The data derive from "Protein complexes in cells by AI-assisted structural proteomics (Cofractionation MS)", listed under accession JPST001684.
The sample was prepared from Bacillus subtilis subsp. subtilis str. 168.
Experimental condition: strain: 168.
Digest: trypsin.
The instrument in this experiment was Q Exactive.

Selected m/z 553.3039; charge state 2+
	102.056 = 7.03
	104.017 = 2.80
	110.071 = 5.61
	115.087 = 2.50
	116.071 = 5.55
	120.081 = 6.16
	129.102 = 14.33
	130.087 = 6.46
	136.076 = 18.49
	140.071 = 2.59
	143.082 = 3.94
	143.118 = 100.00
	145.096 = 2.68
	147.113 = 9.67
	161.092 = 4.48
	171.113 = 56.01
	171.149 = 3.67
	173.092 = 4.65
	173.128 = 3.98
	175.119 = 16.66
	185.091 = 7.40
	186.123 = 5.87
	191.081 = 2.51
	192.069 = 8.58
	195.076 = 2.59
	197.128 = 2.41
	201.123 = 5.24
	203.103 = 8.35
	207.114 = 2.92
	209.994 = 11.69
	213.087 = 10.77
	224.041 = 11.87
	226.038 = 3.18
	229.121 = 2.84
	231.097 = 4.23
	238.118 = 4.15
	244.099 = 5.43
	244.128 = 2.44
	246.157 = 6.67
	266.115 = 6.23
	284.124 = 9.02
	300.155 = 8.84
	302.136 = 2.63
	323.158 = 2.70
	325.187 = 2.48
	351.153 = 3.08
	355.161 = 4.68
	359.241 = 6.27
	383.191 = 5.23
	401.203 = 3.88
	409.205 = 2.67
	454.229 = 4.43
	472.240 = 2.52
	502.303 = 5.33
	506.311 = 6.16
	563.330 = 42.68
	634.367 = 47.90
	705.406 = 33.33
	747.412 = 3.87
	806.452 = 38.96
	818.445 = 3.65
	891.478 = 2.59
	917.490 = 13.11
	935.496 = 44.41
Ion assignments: 175.119 y(1); 246.157 y(2); 359.241 y(3); 506.311 y(4); 563.330 y(5); 634.367 y(6); 705.406 y(7); 806.452 y(8); 935.496 y(9); 171.113 b(2); 300.155 b(3); 401.203 b(4); 472.240 b(5); 917.490 y(9)-H2O; 383.191 b(4)-H2O; 454.229 b(5)-H2O; 143.118 a(2); 115.087 int AA-CO; 143.082 int AA; 145.096 int TA-CO; 173.092 int TA; 203.103 int ET-CO; 213.087 int ET-H2O; 231.097 int ET; 244.128 int TAA; 284.124 int ETA-H2O; 302.136 int ETA; 102.056 Imm-E; 120.081 Imm-F
Top candidate: AVETAAGFLAR 0.99
PTMs: none
Chemical formula: C49H80N14O15
Precursor mass error: +0.4 ppm
Cleavages seen: 9 of 10
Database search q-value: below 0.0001
From protein: Stage V sporulation protein T (spoVT, P37554)
Residues: 164-174
Organism: Bacillus subtilis
Precursor neutral mass: 1104.593 Da